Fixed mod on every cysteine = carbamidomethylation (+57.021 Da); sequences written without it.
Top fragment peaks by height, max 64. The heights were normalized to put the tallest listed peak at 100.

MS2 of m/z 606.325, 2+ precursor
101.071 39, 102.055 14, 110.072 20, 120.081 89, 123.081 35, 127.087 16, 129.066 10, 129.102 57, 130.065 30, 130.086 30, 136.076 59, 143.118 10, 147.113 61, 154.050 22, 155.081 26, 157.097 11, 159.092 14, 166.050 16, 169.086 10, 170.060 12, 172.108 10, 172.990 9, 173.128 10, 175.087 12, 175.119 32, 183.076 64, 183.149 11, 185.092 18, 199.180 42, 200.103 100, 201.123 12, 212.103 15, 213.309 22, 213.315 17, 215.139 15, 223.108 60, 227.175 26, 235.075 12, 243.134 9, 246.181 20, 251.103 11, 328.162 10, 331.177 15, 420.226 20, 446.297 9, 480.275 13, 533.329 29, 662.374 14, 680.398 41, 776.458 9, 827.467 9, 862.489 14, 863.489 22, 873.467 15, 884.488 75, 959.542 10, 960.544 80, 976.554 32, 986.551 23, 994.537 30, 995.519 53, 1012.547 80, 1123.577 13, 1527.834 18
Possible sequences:
#1 AQQGFFSSLVK (confidence 99%)
Formula: C56H86N14O16
Matched intensity: 48%
Backbone bonds with an ion: 8 of 10
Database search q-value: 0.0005
Observed mass: 1210.635 Da
Assigned peaks:
147.113	y1
246.181	y2
446.297	y4
533.329	y5
680.398	y6
827.467	y7
884.488	y8
1012.547	y9
200.103	b2
328.162	b3
129.102	y1-H2O
130.086	y1-NH3
994.537	y9-H2O
995.519	y9-NH3
1123.577	y10-NH3
183.076	b2-NH3
172.108	a2
173.128	int. SL-CO
201.123	int. SL
101.071	immonium Q
120.081	immonium F

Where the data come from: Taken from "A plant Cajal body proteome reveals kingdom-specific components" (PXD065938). organism=Nicotiana benthamiana. Sample conditions: material: leaf; extract: streptavidin-enriched biotinylated proteins; treatment: biotin labelling; method: Q Exactive HF, top7; pooled peak list. Protein digestion was performed with trypsin. Processing: isotope clusters collapsed and converted to charge 1; other peaks left as measured.